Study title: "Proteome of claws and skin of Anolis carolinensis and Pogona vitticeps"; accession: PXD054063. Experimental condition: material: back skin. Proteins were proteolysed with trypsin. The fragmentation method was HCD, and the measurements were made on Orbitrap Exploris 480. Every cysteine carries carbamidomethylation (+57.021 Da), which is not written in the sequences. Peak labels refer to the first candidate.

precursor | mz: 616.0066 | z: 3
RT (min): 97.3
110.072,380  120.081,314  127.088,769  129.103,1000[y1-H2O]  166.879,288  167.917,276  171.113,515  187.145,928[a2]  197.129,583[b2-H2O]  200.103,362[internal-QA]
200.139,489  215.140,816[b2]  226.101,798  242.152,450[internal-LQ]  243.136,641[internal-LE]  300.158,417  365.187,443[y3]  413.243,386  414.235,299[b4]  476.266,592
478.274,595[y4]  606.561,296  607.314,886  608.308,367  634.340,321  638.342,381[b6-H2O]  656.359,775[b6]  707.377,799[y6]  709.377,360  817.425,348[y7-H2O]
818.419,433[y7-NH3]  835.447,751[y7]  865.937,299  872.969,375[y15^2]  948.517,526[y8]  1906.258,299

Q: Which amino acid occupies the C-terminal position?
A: It is lysine (K).

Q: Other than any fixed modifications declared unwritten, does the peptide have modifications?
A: None.

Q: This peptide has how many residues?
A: It has 16 residues.

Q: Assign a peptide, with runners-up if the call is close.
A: TLQALEIELQTQLSMK
Match confidence: 99%

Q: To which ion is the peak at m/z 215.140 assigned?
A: Peak m/z 215.140 -> b2: the first 2 residues (TL), charge 1+.

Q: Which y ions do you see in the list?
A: y3, y4, y6, y7, y8 and y15.

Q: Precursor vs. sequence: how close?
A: The computed m/z is 616.0045; the error is therefore +3.4 ppm.

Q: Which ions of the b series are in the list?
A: b2, b4 and b6.